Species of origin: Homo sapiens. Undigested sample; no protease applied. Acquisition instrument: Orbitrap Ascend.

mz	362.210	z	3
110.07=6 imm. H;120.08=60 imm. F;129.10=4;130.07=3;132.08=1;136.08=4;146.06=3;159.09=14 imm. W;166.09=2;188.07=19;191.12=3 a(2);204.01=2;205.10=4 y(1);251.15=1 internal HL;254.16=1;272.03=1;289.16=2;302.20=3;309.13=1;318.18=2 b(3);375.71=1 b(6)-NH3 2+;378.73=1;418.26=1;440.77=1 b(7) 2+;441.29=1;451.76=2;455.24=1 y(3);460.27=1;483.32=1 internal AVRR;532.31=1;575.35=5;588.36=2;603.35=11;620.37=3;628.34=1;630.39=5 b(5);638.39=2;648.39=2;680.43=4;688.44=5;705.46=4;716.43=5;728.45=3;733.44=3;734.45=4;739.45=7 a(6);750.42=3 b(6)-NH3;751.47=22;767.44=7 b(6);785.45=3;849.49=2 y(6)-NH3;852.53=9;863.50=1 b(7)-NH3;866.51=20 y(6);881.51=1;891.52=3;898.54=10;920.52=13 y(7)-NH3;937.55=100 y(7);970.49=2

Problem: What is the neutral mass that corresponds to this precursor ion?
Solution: Neutral mass = 3 × (m/z − 1.00728) = 1083.608 Da.

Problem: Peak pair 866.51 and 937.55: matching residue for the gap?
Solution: Measured gap 71.04 versus residue mass 71.04: a match to alanine (A).

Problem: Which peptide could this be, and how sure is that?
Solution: FAVRRHLW
Confidence in the match: confident, 99%
Close rivals: none

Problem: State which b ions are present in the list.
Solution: b3, b5, b6 and b7.

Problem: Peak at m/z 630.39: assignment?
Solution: The peak at m/z 630.39 is assigned to b(5), which represents the first 5 residues (FAVRR), charge 1+.

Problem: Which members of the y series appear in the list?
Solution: y1, y3, y6 and y7.

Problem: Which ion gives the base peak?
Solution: That peak, m/z 937.55, is y(7): the last 7 residues (AVRRHLW), charge 1+.